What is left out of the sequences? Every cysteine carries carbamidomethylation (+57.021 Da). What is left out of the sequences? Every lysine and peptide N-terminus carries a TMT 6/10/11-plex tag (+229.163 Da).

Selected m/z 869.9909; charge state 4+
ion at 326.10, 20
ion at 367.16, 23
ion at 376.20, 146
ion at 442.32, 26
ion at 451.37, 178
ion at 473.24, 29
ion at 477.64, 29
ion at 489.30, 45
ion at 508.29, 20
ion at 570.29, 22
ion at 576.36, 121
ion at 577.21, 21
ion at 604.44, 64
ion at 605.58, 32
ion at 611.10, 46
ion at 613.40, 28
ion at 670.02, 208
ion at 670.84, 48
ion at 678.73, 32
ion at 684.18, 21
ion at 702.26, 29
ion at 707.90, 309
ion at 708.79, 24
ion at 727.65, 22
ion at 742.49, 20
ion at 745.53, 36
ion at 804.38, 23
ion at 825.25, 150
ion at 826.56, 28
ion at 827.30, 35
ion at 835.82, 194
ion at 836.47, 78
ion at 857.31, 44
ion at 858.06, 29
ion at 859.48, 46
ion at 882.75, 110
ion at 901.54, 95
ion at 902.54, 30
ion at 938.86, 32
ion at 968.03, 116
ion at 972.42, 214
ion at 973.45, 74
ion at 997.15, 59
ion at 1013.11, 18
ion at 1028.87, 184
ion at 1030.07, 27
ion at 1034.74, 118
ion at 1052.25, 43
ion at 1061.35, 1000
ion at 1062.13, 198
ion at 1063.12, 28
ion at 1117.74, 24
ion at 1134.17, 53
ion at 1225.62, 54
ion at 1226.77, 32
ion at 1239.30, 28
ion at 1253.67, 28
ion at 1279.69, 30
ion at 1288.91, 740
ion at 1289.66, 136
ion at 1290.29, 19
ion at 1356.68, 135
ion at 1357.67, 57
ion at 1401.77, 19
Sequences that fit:
* LVQN(deam)GTEPSSLPFLDPNARPLVPEVSIK | 90%
Elemental formula: C152[13C]8H260N36[15N]2O47; Calculated monoisotopic mass: 3475.9332 Da; Precursor error: +0.4 ppm; Explained intensity: 66%; Bonds covered: 15 of 27; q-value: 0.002; Residues the ladder does not order: L1-V2, N4-G5, T6-E7, P8-S10, P12-L14, P16-R19, P20-L21, E24-V25
Labelled peaks:
ion at 326.10, 20 = ?
ion at 367.16, 23 = ?
ion at 376.20, 146 = y1
ion at 442.32, 26 = b2
ion at 451.37, 178 = y6++
ion at 473.24, 29 = ?
ion at 477.64, 29 = ?
ion at 489.30, 45 = y2
ion at 508.29, 20 = ?
ion at 570.29, 22 = b3
ion at 576.36, 121 = y3
ion at 577.21, 21 = y3 isotope
ion at 604.44, 64 = ?
ion at 605.58, 32 = ?
ion at 611.10, 46 = ?
ion at 613.40, 28 = ?
ion at 670.02, 208 = ?
ion at 670.84, 48 = ?
ion at 678.73, 32 = ?
ion at 684.18, 21 = ?
ion at 702.26, 29 = ?
ion at 707.90, 309 = y17+++
ion at 708.79, 24 = ?
ion at 727.65, 22 = ?
ion at 742.49, 20 = b5
ion at 745.53, 36 = ?
ion at 804.38, 23 = y5
ion at 825.25, 150 = y13++
ion at 826.56, 28 = ?
ion at 827.30, 35 = ?
ion at 835.82, 194 = y21+++
ion at 836.47, 78 = ?
ion at 857.31, 44 = ?
ion at 858.06, 29 = ?
ion at 859.48, 46 = ?
ion at 882.75, 110 = y14++
ion at 901.54, 95 = y6
ion at 902.54, 30 = y6 isotope
ion at 938.86, 32 = ?
ion at 968.03, 116 = ?
ion at 972.42, 214 = b7
ion at 973.45, 74 = b7 isotope
ion at 997.15, 59 = ?
ion at 1013.11, 18 = ?
ion at 1028.87, 184 = ?
ion at 1030.07, 27 = ?
ion at 1034.74, 118 = ?
ion at 1052.25, 43 = ?
ion at 1061.35, 1000 = y17++
ion at 1062.13, 198 = ?
ion at 1063.12, 28 = ?
ion at 1117.74, 24 = y18++
ion at 1134.17, 53 = b19++
ion at 1225.62, 54 = b10-H2O
ion at 1226.77, 32 = b10-H2O isotope
ion at 1239.30, 28 = b21++
ion at 1253.67, 28 = ?
ion at 1279.69, 30 = b22-H2O++
ion at 1288.91, 740 = b22++
ion at 1289.66, 136 = ?
ion at 1290.29, 19 = ?
ion at 1356.68, 135 = b11
ion at 1357.67, 57 = b11 isotope
ion at 1401.77, 19 = ?

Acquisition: The sample was obtained from Homo sapiens. Conditions of this sample: fraction: 18. The proteins had been digested by trypsin. MS/MS on Orbitrap Fusion Lumos, fragmentation by CID. The fragment scans are low resolution (about ±0.5 m/z).